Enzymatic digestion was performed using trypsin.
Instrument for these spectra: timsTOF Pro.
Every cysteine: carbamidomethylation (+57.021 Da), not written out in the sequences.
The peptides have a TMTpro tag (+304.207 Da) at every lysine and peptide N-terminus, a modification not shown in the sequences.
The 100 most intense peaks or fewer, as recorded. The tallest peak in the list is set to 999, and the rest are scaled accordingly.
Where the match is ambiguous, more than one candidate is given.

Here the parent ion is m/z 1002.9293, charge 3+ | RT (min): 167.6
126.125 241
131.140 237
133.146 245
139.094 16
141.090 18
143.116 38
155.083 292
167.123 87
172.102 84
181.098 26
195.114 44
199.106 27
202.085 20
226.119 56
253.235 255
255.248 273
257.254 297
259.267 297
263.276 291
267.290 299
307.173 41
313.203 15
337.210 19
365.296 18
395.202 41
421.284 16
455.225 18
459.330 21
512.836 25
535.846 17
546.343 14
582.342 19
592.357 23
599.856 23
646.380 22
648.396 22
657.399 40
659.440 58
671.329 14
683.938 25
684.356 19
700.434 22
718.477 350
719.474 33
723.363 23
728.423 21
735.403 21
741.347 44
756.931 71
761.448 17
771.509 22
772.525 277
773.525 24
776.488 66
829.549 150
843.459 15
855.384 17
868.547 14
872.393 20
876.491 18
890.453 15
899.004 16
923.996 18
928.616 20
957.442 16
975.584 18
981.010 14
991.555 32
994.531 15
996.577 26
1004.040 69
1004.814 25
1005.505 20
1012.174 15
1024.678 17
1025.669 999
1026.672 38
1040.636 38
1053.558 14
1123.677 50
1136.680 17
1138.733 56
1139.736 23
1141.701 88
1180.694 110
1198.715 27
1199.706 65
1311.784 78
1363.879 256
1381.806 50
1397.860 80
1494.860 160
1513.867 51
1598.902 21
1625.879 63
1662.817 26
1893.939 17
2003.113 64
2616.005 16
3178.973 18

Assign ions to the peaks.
{"126.13": "reporter", "131.14": "reporter", "133.15": "reporter", "155.08": "internal-GP", "195.11": "internal-PP", "226.12": "internal-PGA", "421.28": "internal-LPPL", "659.44": "b3", "718.48": "y4", "719.47": "y4 iso1", "772.53": "b4", "773.53": "b4 iso1", "829.55": "b5", "928.62": "y6", "1025.67": "y7", "1026.67": "y7 iso1", "1040.64": "b7", "1123.68": "b8-H2O", "1141.70": "b8", "1180.69": "b9-H2O", "1198.72": "b9", "1311.78": "b10", "1363.88": "y11", "1381.81": "b11-NH3", "1494.86": "b13-H2O", "1625.88": "b14-H2O"}

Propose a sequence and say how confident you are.
QILLGPNTGLSGGMPGALPPLPGKI (confident)